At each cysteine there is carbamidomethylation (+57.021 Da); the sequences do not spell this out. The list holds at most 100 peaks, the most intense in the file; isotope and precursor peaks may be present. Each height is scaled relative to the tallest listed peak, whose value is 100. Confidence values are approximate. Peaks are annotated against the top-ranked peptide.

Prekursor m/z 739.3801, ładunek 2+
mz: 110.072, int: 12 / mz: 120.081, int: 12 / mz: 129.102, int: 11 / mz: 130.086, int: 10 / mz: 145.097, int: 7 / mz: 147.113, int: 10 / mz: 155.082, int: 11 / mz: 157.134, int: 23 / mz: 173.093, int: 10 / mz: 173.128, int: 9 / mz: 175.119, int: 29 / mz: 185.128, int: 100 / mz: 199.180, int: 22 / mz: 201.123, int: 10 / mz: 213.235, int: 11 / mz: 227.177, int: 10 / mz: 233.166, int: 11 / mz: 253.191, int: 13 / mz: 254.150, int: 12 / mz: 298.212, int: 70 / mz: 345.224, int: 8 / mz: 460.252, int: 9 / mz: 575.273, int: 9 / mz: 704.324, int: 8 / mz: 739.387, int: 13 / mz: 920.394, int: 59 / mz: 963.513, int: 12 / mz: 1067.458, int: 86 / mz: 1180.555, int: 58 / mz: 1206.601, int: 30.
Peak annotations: 175.12 [y1 +R]; 345.22 [y3 +VA]; 460.25 [y4 +D]; 575.27 [y5 +D]; 704.32 [y6 +E]; 920.39 [y8 +SE]; 1067.46 [y9 +F]; 1180.56 [y10 +L]; 185.13 [b2 +IA]; 298.21 [b3 +I]; 157.13 [a2]; 199.18 [internal IL-28]; 227.18 [internal IL]; 120.08 [imm(F)]
Proposed sequence: IAILFSEEDDVAR
P(correct): 99%
Modifications: none; Elemental formula: C65H104N16O23; Explained intensity: 72%; Backbone bonds with an ion: 9 of 12; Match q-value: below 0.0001; Observed mass: 1476.746 Da; Residues whose order the peaks leave open: I1-A2, S6-E7, V11-A12

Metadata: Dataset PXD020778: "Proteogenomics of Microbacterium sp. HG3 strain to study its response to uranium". The biological source of the sample is Microbacterium sp. The sample: strain: HG3. The protease used was trypsin. Acquisition instrument: Q Exactive HF.